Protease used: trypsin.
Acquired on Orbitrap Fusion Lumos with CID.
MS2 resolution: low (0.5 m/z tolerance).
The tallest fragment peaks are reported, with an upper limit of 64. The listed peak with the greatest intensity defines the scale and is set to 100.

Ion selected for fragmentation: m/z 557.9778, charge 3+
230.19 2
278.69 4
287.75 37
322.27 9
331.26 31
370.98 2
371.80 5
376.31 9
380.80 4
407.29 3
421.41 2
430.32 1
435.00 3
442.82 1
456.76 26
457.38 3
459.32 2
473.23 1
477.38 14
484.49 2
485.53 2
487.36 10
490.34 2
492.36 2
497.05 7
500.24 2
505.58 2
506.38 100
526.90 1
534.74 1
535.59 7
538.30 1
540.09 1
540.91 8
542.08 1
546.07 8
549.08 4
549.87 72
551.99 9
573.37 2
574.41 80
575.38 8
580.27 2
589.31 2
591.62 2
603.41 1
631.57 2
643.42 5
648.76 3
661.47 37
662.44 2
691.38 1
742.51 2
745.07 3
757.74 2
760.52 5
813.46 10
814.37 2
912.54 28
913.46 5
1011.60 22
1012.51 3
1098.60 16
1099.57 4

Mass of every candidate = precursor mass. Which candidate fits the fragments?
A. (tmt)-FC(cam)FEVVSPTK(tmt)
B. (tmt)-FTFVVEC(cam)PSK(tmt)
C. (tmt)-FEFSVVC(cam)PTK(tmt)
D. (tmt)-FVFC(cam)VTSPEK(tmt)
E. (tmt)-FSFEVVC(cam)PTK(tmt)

A, sequence (tmt)-FC(cam)FEVVSPTK(tmt).

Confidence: near certain, 99%
Labelled peaks:
376.31: y1+
477.38: y2+
574.41: y3+
287.75: y3++
661.47: y4+
331.26: y4++
760.52: y5+
380.80: y5++
813.46: b4+
912.54: b5+
456.76: b5++
1011.60: b6+
506.38: b6++
1098.60: b7+
549.87: b7++
643.42: y4-H2O+
371.80: y5-H2O++
540.91: b7-H2O++
589.31: b8-H2O++
551.99: prec-H2O+++
575.38: y3+ 13C
662.44: y4+ 13C
814.37: b4+ 13C
913.46: b5+ 13C
1012.51: b6+ 13C
1099.57: b7+ 13C